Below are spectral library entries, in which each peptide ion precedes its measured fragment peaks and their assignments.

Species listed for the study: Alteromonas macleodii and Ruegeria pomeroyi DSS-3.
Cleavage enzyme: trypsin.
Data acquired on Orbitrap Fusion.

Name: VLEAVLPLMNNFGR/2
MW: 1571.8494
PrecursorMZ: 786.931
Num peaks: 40
171.112 31 internal AV
175.118 29 y1+
183.149 26
185.164 199 a2+
201.086 72 internal EA
213.159 235 b2+
243.133 68 internal LE
246.090 40
270.180 32
272.171 25
284.196 40 internal AVL
300.155 124 internal EAV
314.170 122 internal LEA
342.202 133 b3+
368.215 31
375.133 52
383.264 34
385.244 67 a4+
395.229 27 b4-H2O+
399.222 62
413.238 291 b4+
467.286 45
474.740 42 y8++
481.301 27
484.312 62 a5+
512.307 107 b5+
526.322 56
607.292 37 y5+
738.333 49 y6+
816.470 60
851.417 35 y7+
915.543 31
931.444 49 y8-NH3+
948.469 999 y8+
986.576 78
1061.553 365 y9+
1085.646 44
1160.620 132 y10+
1231.657 92 y11+
1360.701 81 y12+
Reliability: very high

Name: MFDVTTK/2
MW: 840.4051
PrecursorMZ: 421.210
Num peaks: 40
171.113 267
173.128 329 internal VT-CO
175.119 68
183.113 101 internal VT-H2O
185.092 118
187.107 184 internal DV-CO
201.123 162 internal VT
206.100 524
215.102 150 internal DV
230.150 167 y2-H2O+
248.160 571 y2+
251.121 999 a2+
254.149 146
255.145 291
263.102 215 internal FD
272.172 177
279.116 67 b2+
298.139 143 internal DVT-H2O
316.149 107 internal DVT
325.223 65
331.197 74 y3-H2O+
349.207 657 y3+
362.170 112 internal FDV
363.217 147
385.255 81
399.187 116
430.265 64 y4-H2O+
445.208 95
448.276 385 y4+
463.218 79 internal FDVT
472.287 976
546.257 76
563.303 730 y5+
571.355 326
672.402 713
682.387 85
710.371 741 y6+
725.429 109
729.412 82
743.439 317
Reliability: very high

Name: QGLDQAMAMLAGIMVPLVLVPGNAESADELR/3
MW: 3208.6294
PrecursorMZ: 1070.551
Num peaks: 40
175.119 40 y1+
183.149 121 internal PL-CO
204.087 28
211.144 257 internal PL
282.217 36
288.203 49 y2+
310.212 300 internal VPL
395.300 52
417.246 98 y3+
423.296 151 internal PLVL
473.710 31
522.363 53 internal PLVLV
530.251 57
565.770 97
579.773 99 y11++
594.280 120
596.268 60 b6-NH3+
650.823 151
690.341 64 y6+
716.338 60
765.871 40
798.343 68 b8-NH3+
815.368 37 b8+
890.417 32 y8+
946.413 82 b9+
1059.490 52 b10+
1061.488 48 y10+
1130.527 55 b11+
1131.544 29
1141.513 36 y11-NH3+
1158.537 999 y11+
1170.526 32 b12-NH3+
1187.552 192 b12+
1257.605 156 y12+
1300.632 77 b13+
1370.688 136 y13+
1431.678 52 b14+
1469.765 34 y14+
1530.739 68 b15+
1679.899 244 y16+
Reliability: very high

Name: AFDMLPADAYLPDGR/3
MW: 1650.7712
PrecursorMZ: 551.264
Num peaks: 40
158.092 45 y1-NH3+
169.097 75 internal PA
175.119 69 y1+
191.118 288 a2+
213.087 47 internal PD
215.114 45 y2-NH3+
219.080 95 internal DM-CO
219.113 113 b2+
222.613 158 y4++
232.140 999 y2+
235.107 36 internal AY
247.074 110 internal DM
249.159 57
263.102 72 internal FD
284.124 368 internal PAD
287.135 35
307.186 44
330.140 35 y3-NH3+
334.139 354 b3+
347.167 115 y3+
354.176 70
355.160 168 internal PADA
360.158 66 internal DML
389.182 56
397.208 35 internal LPAD
402.202 47
427.194 104 y4-NH3+
431.196 63
444.220 919 y4+
465.180 58 b4+
490.229 69
518.223 63 internal PADAY
557.304 287 y5+
578.264 76 b5+
613.368 95
720.366 208 y6+
791.405 123 y7+
906.430 124 y8+
977.467 74 y9+
1074.521 114 y10+
Reliability: very high

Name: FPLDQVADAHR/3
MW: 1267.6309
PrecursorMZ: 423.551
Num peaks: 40
156.592 105 y2++
175.119 560 y1+
183.113 71
183.149 421 internal PL-CO
192.111 187 y3++
209.104 85 internal AH
211.144 179 internal PL
217.133 189 a2+
229.117 72 internal LD
244.092 218 internal DQ
245.128 149 b2+
249.624 96 y4++
285.143 97 y5++
295.150 82 y2-NH3+
312.178 247 y2+
326.170 355 internal PLD
343.197 157
357.176 114 internal LDQ
366.186 68 y3-NH3+
374.528 61 y10+++
383.214 949 y3+
389.701 68 y7-H2O++
390.194 107 y7-NH3++
426.235 69
454.229 440 internal PLDQ
456.222 71 y8++
473.240 172 b4+
481.216 66 y4-NH3+
490.266 263
498.241 960 y4+
553.300 125 internal PLDQV
569.279 999 y5+
573.302 87 a5+
601.297 321 b5+
668.346 284 y6+
700.366 62 b6+
779.378 97 y7-NH3+
796.405 112 y7+
911.432 231 y8+
1024.516 63 y9+
Reliability: very high